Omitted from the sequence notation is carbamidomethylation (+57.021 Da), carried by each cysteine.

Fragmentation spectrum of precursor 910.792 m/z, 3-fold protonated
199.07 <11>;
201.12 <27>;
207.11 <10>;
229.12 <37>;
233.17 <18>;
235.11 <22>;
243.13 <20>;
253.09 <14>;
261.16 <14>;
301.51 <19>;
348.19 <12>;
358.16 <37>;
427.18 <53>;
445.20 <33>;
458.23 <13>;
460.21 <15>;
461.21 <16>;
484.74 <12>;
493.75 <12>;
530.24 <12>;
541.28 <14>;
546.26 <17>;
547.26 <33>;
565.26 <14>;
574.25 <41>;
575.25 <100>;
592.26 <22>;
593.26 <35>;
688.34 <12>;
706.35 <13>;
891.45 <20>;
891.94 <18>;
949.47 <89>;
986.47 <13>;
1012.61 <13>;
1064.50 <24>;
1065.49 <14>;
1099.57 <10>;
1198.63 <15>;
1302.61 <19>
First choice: RSVDELGQTIVMVTHDPVAASYADR
Confidence: 0.90
PTMs: none
Formula: C116H188N34O40S
Monoisotopic mass: 2729.3443 Da
Matched intensity: 33%
Bonds covered: 7 of 24
Peaks accounted for:
  949.47 y9
  358.16 internal DEL
  593.26 y5-H2O
  1064.50 y10
  891.45 b16++
  1302.61 y12
  1198.63 b11
  541.28 b10-H2O++
  986.47 b9
  458.23 b4
  493.75 b9++
  484.74 b9-H2O++
  1099.57 b10

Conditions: Origin (species): Streptomyces peucetius subsp. caesius. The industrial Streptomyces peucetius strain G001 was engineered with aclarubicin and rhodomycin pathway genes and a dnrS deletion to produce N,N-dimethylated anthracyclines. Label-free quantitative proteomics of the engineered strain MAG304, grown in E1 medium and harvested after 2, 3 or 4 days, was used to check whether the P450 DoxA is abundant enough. Protease used: trypsin. Tandem mass spectra were obtained on Q Exactive HF by means of HCD fragmentation.